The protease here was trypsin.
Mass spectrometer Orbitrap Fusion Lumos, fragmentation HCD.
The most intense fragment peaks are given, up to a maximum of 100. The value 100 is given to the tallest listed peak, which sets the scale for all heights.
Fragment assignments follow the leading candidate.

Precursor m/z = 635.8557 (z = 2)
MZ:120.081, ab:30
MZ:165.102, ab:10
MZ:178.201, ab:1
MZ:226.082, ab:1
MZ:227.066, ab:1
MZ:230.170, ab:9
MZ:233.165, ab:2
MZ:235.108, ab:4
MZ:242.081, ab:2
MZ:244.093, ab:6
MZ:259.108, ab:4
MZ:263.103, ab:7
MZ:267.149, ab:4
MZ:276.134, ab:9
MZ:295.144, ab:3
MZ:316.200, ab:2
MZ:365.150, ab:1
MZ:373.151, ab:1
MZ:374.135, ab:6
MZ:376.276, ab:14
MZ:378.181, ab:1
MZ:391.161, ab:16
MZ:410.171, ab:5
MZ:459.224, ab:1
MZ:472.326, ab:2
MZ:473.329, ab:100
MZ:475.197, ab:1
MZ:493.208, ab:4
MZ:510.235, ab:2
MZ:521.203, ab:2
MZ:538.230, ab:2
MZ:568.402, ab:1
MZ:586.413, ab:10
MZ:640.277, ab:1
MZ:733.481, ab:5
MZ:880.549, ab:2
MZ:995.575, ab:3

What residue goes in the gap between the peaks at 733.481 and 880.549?
Difference 147.068, in line with phenylalanine (F) (residue mass 147.068).

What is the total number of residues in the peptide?
8 amino acid residues.

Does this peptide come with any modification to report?
Reportable modification: yes; a TMT 6/10/11-plex tag on K8.

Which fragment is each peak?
{"immonium F": 120.081, "cleaved tag": 230.170, "internal DF-CO": 235.108, "internal QD": 244.093, "b2-NH3": 259.108, "internal DF": 263.103, "internal FF-CO": 267.149, "b2": 276.134, "internal FF": 295.144, "b3-H2O": 373.151, "b3-NH3": 374.135, "y1": 376.276, "b3": 391.161, "internal DFF": 410.171, "y2": 473.329, "a4": 510.235, "b4-NH3": 521.203, "b4": 538.230, "y3-H2O": 568.402, "y3": 586.413, "y4": 733.481, "y5": 880.549, "y6": 995.575}

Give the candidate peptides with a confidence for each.
FQDFFIPK[TMT6plex], probability 0.99

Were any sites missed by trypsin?
There are none.